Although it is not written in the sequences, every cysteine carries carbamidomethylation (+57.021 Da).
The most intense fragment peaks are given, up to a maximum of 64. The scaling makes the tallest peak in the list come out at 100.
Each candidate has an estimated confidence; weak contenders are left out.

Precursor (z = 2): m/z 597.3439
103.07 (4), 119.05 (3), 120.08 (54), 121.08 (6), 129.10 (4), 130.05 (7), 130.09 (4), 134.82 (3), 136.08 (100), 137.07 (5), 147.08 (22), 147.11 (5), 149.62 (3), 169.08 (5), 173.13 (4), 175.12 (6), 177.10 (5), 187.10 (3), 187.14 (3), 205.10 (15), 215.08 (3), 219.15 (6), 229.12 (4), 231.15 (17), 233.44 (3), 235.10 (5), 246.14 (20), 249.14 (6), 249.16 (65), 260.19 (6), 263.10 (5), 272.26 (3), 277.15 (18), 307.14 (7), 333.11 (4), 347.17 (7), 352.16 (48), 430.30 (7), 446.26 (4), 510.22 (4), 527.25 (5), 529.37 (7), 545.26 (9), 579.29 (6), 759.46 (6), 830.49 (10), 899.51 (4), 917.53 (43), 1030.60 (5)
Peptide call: YLSATEVGILK 0.99
Chemical formula: C55H92N12O17
Calculated monoisotopic mass: 1192.6703 Da
Protein match: glycerophosphodiester phosphodiesterase (LOC112274734, A0A2K1L3B1)
Taxon: Physcomitrium patens
Stretches of unproven order: T5-E6, G8-I9
Identified fragments: 129.10 (y1-H2O+), 130.09 (y1-NH3+), 136.08 (immonium Y), 147.11 (y1+), 229.12 (int. EV), 249.16 (a2+), 260.19 (y2+), 277.15 (b2+), 430.30 (y4+), 529.37 (y5+), 759.46 (y7+), 830.49 (y8+), 899.51 (y9-H2O+), 917.53 (y9+), 1030.60 (y10+)

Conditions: Organism: Physcomitrium patens. Sample details: material: protonema; treatment: low light; mixed genotypes: wild type background (plastid roGFP2 sensor line) and gr1 knockout. The protein sample was treated with trypsin for digestion. Mass spectrometer: Q Exactive. Fragmentation method: HCD.